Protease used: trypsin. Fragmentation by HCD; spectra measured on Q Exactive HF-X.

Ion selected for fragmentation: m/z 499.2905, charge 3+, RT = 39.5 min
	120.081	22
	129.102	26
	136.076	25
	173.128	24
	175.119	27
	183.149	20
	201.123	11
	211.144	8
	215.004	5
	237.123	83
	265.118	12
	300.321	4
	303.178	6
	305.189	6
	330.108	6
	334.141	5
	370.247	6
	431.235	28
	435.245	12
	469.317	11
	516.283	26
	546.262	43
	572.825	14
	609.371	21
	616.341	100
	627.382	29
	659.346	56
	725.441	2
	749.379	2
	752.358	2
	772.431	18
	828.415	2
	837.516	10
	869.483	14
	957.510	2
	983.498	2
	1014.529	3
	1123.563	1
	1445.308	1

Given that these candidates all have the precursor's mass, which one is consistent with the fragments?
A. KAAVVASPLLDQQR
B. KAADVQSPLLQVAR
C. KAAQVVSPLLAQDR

Candidate A.

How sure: 99%
Peak assignments: 659.346 is y5, 546.262 is y4, 627.382 is b7, 431.235 is y3, 175.119 is y1, 609.371 is b7-H2O, 183.149 is internal-PL-CO, 772.431 is y6, 869.483 is y7, 435.245 is y7++, 265.118 is y4-NH3++, 469.317 is b5, 837.516 is b9, 211.144 is internal-PL, 303.178 is y2, 305.189 is b7-H2O++, 370.247 is b4